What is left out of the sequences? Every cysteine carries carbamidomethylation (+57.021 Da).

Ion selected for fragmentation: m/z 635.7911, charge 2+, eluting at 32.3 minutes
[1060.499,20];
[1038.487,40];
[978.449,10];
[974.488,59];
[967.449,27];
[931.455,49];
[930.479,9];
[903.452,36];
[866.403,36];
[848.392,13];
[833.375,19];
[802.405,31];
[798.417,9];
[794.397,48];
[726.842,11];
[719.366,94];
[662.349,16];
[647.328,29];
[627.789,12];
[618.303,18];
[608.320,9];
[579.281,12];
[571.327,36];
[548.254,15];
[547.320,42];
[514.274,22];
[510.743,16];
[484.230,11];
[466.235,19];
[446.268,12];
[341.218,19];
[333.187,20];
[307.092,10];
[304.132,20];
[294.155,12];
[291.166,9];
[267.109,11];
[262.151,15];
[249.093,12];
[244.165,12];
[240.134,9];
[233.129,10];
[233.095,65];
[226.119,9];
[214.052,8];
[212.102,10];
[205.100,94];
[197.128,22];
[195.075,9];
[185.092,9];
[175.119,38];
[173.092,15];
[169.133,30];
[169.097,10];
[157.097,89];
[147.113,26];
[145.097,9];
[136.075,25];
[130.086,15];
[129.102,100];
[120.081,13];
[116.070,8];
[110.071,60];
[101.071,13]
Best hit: TMATM(ox)GDTLASR
Probability correct: 99%
Other possibilities: none in contention
Chemical formula: C49H87N15O20S2
Monoisotopic mass: 1269.5693 Da
Error: -1.3 ppm
Bond coverage: 10 of 11
Protein match: Protein transport protein Sec16A (SEC16A, O15027)
Location: 1722-1733
Species: Homo sapiens
Measured neutral mass: 1269.568 Da
Stretches of unproven order: T1-M2
Fragment assignments:
[1060.499,20] "none";
[1038.487,40] "y10";
[978.449,10] "none";
[974.488,59] "y10-CH4SO";
[967.449,27] "y9";
[931.455,49] "none";
[930.479,9] "none";
[903.452,36] "y9-CH4SO";
[866.403,36] "y8";
[848.392,13] "y8-H2O";
[833.375,19] "none";
[802.405,31] "y8-CH4SO";
[798.417,9] "none";
[794.397,48] "none";
[726.842,11] "none";
[719.366,94] "y7";
[662.349,16] "y6";
[647.328,29] "none";
[627.789,12] "none";
[618.303,18] "none";
[608.320,9] "none";
[579.281,12] "none";
[571.327,36] "none";
[548.254,15] "none";
[547.320,42] "y5";
[514.274,22] "none";
[510.743,16] "y10-H2O(2+)";
[484.230,11] "y9(2+)";
[466.235,19] "none";
[446.268,12] "y4";
[341.218,19] "none";
[333.187,20] "y3";
[307.092,10] "none";
[304.132,20] "b3";
[294.155,12] "none";
[291.166,9] "none";
[267.109,11] "none";
[262.151,15] "y2";
[249.093,12] "none";
[244.165,12] "none";
[240.134,9] "none";
[233.129,10] "none";
[233.095,65] "b2";
[226.119,9] "none";
[214.052,8] "none";
[212.102,10] "none";
[205.100,94] "a2";
[197.128,22] "none";
[195.075,9] "none";
[185.092,9] "none";
[175.119,38] "y1";
[173.092,15] "none";
[169.133,30] "none";
[169.097,10] "none";
[157.097,89] "none";
[147.113,26] "none";
[145.097,9] "none";
[136.075,25] "none";
[130.086,15] "none";
[129.102,100] "none";
[120.081,13] "none";
[116.070,8] "none";
[110.071,60] "none";
[101.071,13] "none"

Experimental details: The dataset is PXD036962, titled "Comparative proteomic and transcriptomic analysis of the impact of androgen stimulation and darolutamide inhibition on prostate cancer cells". The specimen is from Homo sapiens. Protein cleavage by trypsin. For these measurements the instrument was Q Exactive Plus and fragmentation was done by HCD.